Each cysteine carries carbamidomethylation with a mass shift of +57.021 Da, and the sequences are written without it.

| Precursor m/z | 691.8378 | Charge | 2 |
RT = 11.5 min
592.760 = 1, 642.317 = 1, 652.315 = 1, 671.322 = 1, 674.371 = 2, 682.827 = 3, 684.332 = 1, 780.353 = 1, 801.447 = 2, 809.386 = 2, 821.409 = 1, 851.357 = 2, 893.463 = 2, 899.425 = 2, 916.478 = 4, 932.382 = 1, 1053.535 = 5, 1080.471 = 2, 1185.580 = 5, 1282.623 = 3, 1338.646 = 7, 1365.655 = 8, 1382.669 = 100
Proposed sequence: TPMHDQVSAIQR
Match confidence: 80%
Observed mass: 1381.661 Da
Fragment annotation:
- 801.447: y7
- 916.478: y8
- 1053.535: y9
- 682.827: parent-H2O++

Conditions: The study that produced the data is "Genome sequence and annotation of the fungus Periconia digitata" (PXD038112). organism=Periconia digitata. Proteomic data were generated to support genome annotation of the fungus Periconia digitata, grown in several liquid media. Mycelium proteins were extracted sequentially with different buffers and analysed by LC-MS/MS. The sample: strain: Y3 (CNCM I-4278); material: mycelium. Protein cleavage by trypsin. Spectra were acquired on timsTOF Pro.